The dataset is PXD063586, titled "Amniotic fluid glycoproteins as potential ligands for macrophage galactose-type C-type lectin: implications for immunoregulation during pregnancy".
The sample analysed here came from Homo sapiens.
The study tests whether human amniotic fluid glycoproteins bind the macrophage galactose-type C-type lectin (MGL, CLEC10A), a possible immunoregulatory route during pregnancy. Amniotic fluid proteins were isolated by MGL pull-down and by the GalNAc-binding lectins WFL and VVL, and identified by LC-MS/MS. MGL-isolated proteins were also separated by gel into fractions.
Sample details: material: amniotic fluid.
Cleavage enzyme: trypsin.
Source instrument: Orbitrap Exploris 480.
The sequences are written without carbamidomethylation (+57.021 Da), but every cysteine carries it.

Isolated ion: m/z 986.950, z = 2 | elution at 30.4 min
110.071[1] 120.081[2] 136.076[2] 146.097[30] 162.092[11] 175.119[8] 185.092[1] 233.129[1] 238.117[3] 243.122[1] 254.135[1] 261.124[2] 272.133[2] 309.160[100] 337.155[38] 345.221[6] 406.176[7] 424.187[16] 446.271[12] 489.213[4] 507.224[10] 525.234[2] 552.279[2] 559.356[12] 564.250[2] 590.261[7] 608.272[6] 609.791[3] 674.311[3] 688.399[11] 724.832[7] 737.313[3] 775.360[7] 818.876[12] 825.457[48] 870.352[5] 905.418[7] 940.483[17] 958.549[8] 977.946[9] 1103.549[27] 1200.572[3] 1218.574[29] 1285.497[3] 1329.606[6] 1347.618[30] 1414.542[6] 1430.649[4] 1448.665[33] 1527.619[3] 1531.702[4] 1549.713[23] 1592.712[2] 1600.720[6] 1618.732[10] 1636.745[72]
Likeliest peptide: none found
Precursor neutral mass: 1971.885 Da